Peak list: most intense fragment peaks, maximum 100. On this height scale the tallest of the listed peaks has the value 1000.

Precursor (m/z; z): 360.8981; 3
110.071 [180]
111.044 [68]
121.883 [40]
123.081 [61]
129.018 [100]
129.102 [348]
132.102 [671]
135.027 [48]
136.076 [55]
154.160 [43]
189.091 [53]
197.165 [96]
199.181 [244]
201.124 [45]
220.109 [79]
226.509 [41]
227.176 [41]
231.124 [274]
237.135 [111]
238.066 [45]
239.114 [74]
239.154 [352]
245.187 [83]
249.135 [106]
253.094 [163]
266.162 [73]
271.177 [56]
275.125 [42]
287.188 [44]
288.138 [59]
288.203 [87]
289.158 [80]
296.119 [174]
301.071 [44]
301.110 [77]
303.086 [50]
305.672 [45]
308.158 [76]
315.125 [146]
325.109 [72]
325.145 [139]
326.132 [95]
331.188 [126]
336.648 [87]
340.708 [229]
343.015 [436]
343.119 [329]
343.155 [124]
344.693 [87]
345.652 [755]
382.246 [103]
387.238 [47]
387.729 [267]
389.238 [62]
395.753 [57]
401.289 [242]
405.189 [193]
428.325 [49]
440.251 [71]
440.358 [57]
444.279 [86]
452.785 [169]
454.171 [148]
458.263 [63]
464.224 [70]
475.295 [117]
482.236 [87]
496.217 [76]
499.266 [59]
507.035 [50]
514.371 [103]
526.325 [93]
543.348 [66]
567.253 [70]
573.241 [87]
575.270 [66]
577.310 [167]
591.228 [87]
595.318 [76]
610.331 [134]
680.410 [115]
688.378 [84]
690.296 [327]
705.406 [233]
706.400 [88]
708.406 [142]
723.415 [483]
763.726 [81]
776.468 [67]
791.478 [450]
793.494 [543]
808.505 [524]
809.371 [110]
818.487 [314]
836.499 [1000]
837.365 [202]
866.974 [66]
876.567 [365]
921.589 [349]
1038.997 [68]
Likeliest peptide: KHDTKLLIL, almost certain
Error: +2.0 ppm
Matched intensity: 27%
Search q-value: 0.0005
Organism: Homo sapiens
Neutral mass: 1079.672 Da
Order not shown by the fragments: K1-H2, D3-T4
Peak labels:
b7: 836.50
y1: 132.10
a7: 808.51
b6: 723.42
b7-H2O: 818.49
b6-H2O: 705.41
imm. H: 110.07
b5: 610.33
b8^2: 475.30
b2-NH3: 249.14
b4: 482.24
y2: 245.19
b2: 266.16
b4-H2O: 464.22
internal-DTKL: 458.26
b5^2: 305.67
y2-H2O: 227.18

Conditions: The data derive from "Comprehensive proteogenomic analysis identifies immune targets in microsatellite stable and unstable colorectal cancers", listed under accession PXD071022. Taxonomy: Homo sapiens. Experimental condition: material: primary tumor tissue (colon); clinical group: colorectal adenocarcinoma; extract: HLA class I peptides (W6/32 immunoprecipitation). No enzymatic digestion preceded the measurement of these peptides. The mass spectrometer was Orbitrap Ascend.